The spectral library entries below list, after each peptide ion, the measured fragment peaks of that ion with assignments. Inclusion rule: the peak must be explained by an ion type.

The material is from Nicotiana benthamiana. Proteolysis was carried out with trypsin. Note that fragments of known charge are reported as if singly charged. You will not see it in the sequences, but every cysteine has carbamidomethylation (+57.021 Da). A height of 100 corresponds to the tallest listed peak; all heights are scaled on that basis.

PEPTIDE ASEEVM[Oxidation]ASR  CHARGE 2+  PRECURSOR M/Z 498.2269
102.055 45 imm(E)
131.081 50 a2
141.066 23 b2-H2O
159.076 48 b2
175.119 20 y1
189.087 20 internal SE-CO
199.072 13 internal SE-H2O
217.082 30 internal SE
231.098 4 internal EE-CO
240.615 7 y4²⁺
241.082 10 internal EE-H2O
259.092 16 internal EE
262.151 21 y2
270.108 34 b3-H2O
290.149 18 y5²⁺
333.188 41 y3
346.125 17 internal SEE
410.188 7 y7-H2O²⁺
416.224 36 y4-CH4SO
417.162 12 b4
480.223 90 y4
515.294 36 y5-CH4SO
579.292 95 y5
644.336 55 y6-CH4SO
690.323 7 y6-H2O
708.334 100 y6
773.379 44 y7-CH4SO
819.366 13 y7-H2O
837.376 64 y7
860.408 6 y8-CH4SO
924.411 19 y8
Est. probability: 0.99

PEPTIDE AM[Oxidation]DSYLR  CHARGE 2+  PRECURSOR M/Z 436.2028
136.076 15 imm(Y)
155.081 17 b2-CH4SO
158.092 4 y1-NH3
175.119 32 y1
219.080 10 b2
271.177 4 y2-NH3
288.203 8 y2
451.266 8 y3
538.298 32 y4
635.309 7 y5-H2O
653.325 100 y5
736.362 25 y6-CH4SO
800.363 11 y6
Est. probability: 0.99

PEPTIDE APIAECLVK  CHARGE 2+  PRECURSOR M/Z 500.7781
102.055 4 imm(E)
129.102 18 y1-H2O
130.086 9 y1-NH3
141.102 34 a2
147.113 23 y1
157.133 4 internal IA-CO
169.097 35 b2
183.149 29 internal PI-CO
185.128 3 internal IA
211.144 15 internal PI
246.181 5 y2
282.182 9 b3
353.219 3 b4
361.118 4 internal AEC
474.202 6 internal IAEC
519.297 7 y4
648.337 15 y5
684.339 7 internal PIAECL
719.376 100 y6
832.459 70 y7
929.512 97 y8
1000.548 17 p
Est. probability: 0.99

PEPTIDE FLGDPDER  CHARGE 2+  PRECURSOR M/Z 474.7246
102.055 7 imm(E)
120.081 100 imm(F)
158.092 5 y1-NH3
175.119 32 y1
233.165 74 a2
261.159 16 b2
304.161 41 y2
516.240 84 y4
631.270 5 y5
688.288 85 y6
801.373 20 y7
Est. probability: 0.99

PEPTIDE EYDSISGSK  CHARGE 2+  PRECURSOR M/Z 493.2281
102.055 16 a1
129.102 17 y1-H2O
130.086 6 y1-NH3
136.075 42 imm(Y)
147.113 19 y1
173.128 5 internal SI-CO
175.071 13 internal DS-CO
201.123 4 internal SI
203.066 6 internal DS
234.144 11 y2
265.118 45 a2
275.102 32 b2-H2O
279.097 6 internal YD
291.166 27 y3
360.187 6 y4-H2O
378.198 98 y4
390.129 18 b3-H2O
477.160 16 b4-H2O
491.282 30 y5
578.313 55 y6
675.327 16 y7-H2O
693.340 100 y7
856.402 8 y8
Est. probability: 0.99